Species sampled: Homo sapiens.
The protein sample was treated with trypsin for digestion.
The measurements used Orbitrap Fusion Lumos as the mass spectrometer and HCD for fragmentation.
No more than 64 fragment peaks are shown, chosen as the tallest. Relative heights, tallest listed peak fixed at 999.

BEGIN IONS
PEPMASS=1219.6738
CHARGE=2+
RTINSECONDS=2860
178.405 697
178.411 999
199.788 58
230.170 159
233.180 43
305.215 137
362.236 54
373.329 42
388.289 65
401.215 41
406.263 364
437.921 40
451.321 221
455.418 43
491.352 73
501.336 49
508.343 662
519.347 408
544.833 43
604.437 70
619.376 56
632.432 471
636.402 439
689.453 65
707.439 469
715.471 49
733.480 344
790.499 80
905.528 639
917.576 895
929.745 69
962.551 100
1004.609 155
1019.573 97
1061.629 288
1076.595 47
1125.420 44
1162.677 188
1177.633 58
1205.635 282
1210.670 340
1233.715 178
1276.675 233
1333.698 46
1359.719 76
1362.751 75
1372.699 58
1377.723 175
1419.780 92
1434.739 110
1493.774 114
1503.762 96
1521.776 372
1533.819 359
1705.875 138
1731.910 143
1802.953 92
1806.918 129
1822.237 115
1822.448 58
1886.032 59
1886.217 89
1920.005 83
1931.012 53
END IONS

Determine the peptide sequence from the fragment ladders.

With a charge of 2+, the precursor at m/z 1219.6738 amounts to 2437.333 Da as a neutral molecule.

y ions in order from the C-terminus, measured from water plus a proton (19.018):
y1 451.321: +432.303 = K(+304.21)
y2 508.343: +57.022 = G
y3 636.402: +128.059 = Q
y4 707.439: +71.037 = A
y6 917.576: +210.137 = a gap that fits L/I + P (order open)
y7 1004.609: +87.033 = S
y8 1061.629: +57.020 = G
y9 1162.677: +101.048 = T
y10 1233.715: +71.038 = A
y11 1362.751: +129.036 = E
y12 1419.780: +57.029 = G
y 1533.819: +114.039 = perhaps N, or G + G
y 1705.875: +172.056 = a gap that fits D + G (order open)
y 1806.918: +101.043 = T
y 1920.005: +113.087 = L/I
Beyond the last y ion, up to the whole peptide (MH+): 518.34 = a gap that fits L/I + T, after taking off the terminal +304.21 (order open)

From a start of one proton (1.007), the b ions read from the N-terminal end:
b1 406.263: +405.256 = T with the terminal +304.21
b2 519.347: +113.084 = L/I
b3 632.432: +113.085 = L/I
b4 733.480: +101.048 = T
b5 790.499: +57.019 = G
b6 905.528: +115.029 = D
b7 962.551: +57.023 = G
b8 1019.573: +57.022 = G
b9 1076.595: +57.022 = G
b10 1205.635: +129.040 = E
b11 1276.675: +71.040 = A
b12 1377.723: +101.048 = T
b13 1434.739: +57.016 = G
b14 1521.776: +87.037 = S
b16 1731.910: +210.134 = a gap that fits L/I + P (order open)
b17 1802.953: +71.043 = A
b18 1931.012: +128.059 = Q
Remainder from the last b ion to MH+ minus water: 489.32 = a gap that fits G + K(+304.21) (order open)

Combined: [+304.2071]-TLLTGDGGGEATGS<gap 210.134>AQGK[+304.2071]. These steps give only the mass of each gap. L is written for L/I.

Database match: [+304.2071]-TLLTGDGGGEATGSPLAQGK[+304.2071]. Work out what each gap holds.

210.134: PL, 210.137 by calculation
Whole peptide: calculated 2437.331 Da, measured 2437.333.

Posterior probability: 0.99
Peak assignments: 305.22 [tag ion] | 406.26 [b1] | 451.32 [y1] | 491.35 [a2] | 501.34 [b2-18] | 508.34 [y2] | 519.35 [b2] | 604.44 [a3] | 619.38 [y3-17] | 632.43 [b3] | 636.40 [y3] | 707.44 [y4] | 715.47 [b4-18] | 733.48 [b4] | 790.50 [b5] | 905.53 [b6] | 917.58 [y6] | 962.55 [b7] | 1004.61 [y7] | 1019.57 [b8] | 1061.63 [y8] | 1076.60 [b9] | 1162.68 [y9] | 1177.63 [a10] | 1205.64 [b10] | 1210.67 [parent-18(2+)] | 1233.72 [y10] | 1276.68 [b11] | 1359.72 [b12-18] | 1362.75 [y11] | 1377.72 [b12] | 1419.78 [y12] | 1434.74 [b13] | 1493.77 [a14] | 1503.76 [b14-18] | 1521.78 [b14] | 1533.82 [y14] | 1705.88 [y16] | 1731.91 [b16] | 1802.95 [b17] | 1806.92 [y17] | 1920.01 [y18] | 1931.01 [b18]